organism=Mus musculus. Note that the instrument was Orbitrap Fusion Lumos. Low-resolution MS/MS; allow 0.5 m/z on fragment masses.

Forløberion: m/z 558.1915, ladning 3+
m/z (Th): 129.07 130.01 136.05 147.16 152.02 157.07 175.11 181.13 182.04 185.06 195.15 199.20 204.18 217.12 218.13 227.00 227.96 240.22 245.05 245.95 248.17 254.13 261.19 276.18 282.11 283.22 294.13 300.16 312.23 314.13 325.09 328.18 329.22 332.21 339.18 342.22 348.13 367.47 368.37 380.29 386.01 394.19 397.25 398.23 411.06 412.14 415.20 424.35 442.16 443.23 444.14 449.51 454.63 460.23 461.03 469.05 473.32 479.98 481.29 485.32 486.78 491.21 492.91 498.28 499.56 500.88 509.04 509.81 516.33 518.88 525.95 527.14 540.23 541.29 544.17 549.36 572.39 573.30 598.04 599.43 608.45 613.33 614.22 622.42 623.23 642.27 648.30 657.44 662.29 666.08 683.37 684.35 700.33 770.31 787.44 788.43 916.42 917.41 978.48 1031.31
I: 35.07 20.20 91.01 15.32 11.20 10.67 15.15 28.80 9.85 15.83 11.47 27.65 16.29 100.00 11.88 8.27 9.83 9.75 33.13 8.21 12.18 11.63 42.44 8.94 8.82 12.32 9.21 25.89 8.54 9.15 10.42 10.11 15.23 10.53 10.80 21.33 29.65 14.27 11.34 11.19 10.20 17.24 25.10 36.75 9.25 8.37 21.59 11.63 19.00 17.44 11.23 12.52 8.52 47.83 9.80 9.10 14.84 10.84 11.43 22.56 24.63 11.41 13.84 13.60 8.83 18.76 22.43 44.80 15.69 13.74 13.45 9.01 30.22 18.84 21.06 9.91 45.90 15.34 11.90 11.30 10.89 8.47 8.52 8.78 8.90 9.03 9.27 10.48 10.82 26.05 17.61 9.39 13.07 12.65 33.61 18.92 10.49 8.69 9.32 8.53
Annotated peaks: 217.12 a2, 572.39 y6, 261.19 y3, 398.23 y4, 129.07 y1-H2O, 787.44 y8, 245.05 b2, 485.32 y5, 544.17 b5-H3PO4, 788.43 y8 isotope, 394.19 y8²⁺, 204.18 y2, 516.33 y10²⁺, 573.30 y6 isotope, 147.16 y1, 700.33 y7, 380.29 y4-H2O, 916.42 y9, 657.44 y12²⁺, 642.27 b5
First choice: DEDS[Phospho]DDESQSSHGGK [99%]
Molecular formula: C59H90N19O36P
Error: -0.4 ppm
Intensity explained: 30%
Backbone bonds with an ion: 12 of 14
Protein match: E3 UFM1-protein ligase 1 (Ufl1, Q8CCJ3)
Species: Mus musculus
Measured neutral mass: 1671.553 Da
Stretches of unproven order: D1-E2, S4-D5